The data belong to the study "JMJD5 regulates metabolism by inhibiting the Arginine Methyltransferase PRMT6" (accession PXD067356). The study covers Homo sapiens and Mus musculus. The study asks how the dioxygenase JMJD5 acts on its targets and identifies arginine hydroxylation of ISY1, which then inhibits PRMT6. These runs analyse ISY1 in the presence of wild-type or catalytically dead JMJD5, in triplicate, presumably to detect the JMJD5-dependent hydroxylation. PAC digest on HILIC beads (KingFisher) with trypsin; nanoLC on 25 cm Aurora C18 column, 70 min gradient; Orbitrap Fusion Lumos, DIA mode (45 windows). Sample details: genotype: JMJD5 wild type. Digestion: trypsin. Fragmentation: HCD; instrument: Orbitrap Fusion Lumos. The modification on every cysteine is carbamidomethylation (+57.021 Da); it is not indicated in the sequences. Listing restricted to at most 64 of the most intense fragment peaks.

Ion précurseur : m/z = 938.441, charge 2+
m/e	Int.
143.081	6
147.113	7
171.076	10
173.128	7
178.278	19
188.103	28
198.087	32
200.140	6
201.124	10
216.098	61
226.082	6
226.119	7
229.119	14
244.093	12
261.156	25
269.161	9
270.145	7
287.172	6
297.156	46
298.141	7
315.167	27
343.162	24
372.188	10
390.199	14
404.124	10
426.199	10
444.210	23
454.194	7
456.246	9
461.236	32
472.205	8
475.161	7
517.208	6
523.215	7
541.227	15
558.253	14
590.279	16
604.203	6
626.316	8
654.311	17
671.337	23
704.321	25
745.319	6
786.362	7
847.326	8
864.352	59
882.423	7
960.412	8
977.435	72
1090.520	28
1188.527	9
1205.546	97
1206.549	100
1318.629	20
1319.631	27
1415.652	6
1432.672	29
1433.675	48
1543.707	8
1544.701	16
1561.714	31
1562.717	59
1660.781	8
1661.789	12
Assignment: NTVENIDILCNEAENK (confident)
Modified residues: only the fixed ones
Molecular formula: C76H126N22O31S
Calculated monoisotopic mass: 1874.8680 Da
Intensity explained: 88%
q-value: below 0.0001
Taxon: Homo sapiens
Neutral mass: 1874.867 Da
Order taken from the database: N1-T2
Annotation: y1 = 147.113, int(TV-28) = 173.128, a2 = 188.103, b2-18 = 198.087, int(TV) = 201.124, b2 = 216.098, int(EN-18) = 226.082, int(VE) = 229.119, int(EN) = 244.093, y2 = 261.156, a3 = 287.172, b3-18 = 297.156, b3-17 = 298.141, b3 = 315.167, int(VEN) = 343.162, y3-18 = 372.188, y3 = 390.199, int(CNE) = 404.124, b4-18 = 426.199, b4 = 444.210, int(VENI) = 456.246, y4 = 461.236, int(ENID) = 472.205, int(CNEA) = 475.161, int(LCNE) = 517.208, b5-17 = 541.227, b5 = 558.253, y5 = 590.279, b6-17 = 654.311, b6 = 671.337, y6 = 704.321, b7 = 786.362, y7-17 = 847.326, y7 = 864.352, b8-17 = 882.423, y8-17 = 960.412, y8 = 977.435, y9 = 1090.520, y10-17 = 1188.527, y10 = 1205.546, y10 13C = 1206.549, y11 = 1318.629, y11 13C = 1319.631, b12 = 1415.652, y12 = 1432.672, y12 13C = 1433.675, y13-18 = 1543.707, y13-17 = 1544.701, y13 = 1561.714, y14 = 1660.781, y14 13C = 1661.789